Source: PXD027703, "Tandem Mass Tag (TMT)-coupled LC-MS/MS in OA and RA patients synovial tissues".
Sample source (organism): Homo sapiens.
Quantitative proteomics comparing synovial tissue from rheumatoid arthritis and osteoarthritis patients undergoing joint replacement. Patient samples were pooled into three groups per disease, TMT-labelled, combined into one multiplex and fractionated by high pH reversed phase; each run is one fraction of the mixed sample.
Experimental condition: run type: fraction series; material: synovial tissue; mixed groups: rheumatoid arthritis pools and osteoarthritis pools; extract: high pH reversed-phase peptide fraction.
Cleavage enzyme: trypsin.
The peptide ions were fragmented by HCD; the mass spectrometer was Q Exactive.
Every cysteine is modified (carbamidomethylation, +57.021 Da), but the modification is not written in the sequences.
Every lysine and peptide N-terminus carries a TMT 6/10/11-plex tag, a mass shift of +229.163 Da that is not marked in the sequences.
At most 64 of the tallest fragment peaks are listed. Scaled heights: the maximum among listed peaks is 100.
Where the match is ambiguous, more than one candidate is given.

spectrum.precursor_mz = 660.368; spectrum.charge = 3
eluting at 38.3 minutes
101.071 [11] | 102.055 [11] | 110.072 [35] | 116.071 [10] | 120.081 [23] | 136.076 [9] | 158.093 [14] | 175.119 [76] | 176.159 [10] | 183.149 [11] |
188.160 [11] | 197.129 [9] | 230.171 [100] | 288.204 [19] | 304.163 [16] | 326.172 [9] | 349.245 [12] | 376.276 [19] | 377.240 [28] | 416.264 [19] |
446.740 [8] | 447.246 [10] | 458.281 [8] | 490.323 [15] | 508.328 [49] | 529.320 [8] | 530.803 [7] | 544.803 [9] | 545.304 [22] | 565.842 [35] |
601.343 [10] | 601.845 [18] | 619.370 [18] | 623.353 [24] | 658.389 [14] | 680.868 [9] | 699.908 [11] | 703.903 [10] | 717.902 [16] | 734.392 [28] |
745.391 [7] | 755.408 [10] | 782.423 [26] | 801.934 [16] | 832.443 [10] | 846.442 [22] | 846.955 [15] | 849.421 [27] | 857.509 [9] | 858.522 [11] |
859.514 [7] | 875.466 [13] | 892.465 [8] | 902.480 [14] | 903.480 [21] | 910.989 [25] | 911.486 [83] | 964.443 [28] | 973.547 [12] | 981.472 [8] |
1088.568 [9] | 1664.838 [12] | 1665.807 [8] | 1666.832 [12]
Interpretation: FLEDDDKLEQIR
Estimated probability: 0.99
Alternative assignments: -
Mods: only the fixed ones | Theoretical neutral mass: 1978.0777 Da | Explained intensity: 56% | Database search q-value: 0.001 | Observed mass: 1978.082 Da | Peptide ends: one end was not made by the enzyme | Order taken from the database: none
Peak assignments:
* 175.119 = y_1+
* 288.204 = y_2+
* 416.264 = y_3+
* 545.304 = y_4+
* 658.389 = y_5+
* 508.328 = y_6++
* 565.842 = y_7++
* 623.353 = y_8++
* 680.868 = y_9++
* 745.391 = y_10++
* 801.934 = y_11++
* 377.240 = b_1+
* 490.323 = b_2+
* 619.370 = b_3+
* 734.392 = b_4+
* 849.421 = b_5+
* 964.443 = b_6+
* 717.902 = b_8++
* 782.423 = b_9++
* 846.442 = b_10++
* 158.093 = y_1-NH3+
* 349.245 = a_1+
* 101.071 = immonium Q
* 102.055 = immonium E
* 120.081 = immonium F
* 230.171 = tag ion